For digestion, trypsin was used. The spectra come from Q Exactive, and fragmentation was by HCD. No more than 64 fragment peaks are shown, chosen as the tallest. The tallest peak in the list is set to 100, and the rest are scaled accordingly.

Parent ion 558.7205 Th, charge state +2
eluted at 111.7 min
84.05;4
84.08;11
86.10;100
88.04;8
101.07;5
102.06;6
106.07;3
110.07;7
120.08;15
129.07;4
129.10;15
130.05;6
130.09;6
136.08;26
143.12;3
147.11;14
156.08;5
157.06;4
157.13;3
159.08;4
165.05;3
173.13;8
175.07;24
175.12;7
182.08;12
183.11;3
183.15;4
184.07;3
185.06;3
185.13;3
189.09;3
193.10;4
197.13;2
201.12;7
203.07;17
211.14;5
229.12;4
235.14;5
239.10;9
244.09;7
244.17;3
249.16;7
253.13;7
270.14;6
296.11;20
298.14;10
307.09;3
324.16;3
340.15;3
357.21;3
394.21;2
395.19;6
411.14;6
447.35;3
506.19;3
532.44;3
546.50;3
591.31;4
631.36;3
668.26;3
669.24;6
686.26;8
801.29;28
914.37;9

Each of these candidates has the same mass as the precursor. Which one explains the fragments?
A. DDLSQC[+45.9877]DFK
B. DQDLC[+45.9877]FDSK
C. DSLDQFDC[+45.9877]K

Candidate C, DSLDQFDC[+45.9877]K. Matched b and y ions by option: 2 for A, 2 for B and 7 for C.

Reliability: secure, 99%
Assigned peaks: 84.05 (imm. Q-NH3), 84.08 (imm. K-NH3), 86.10 (imm. L/I), 88.04 (a1+), 101.07 (imm. Q), 120.08 (imm. F), 129.10 (y1-H2O+), 130.09 (y1-NH3+), 147.11 (y1+), 173.13 (int(SL-CO)), 175.07 (a2+), 183.11 (int(SL-H2O)), 185.06 (b2-H2O+), 201.12 (int(SL)), 203.07 (b2+), 229.12 (int(LD)), 244.09 (int(DQ)), 296.11 (y2+), 298.14 (b3-H2O+), 411.14 (y3+), 506.19 (int(DQFD)), 668.26 (y5-H2O+), 669.24 (y5-NH3+), 686.26 (y5+), 801.29 (y6+), 914.37 (y7+)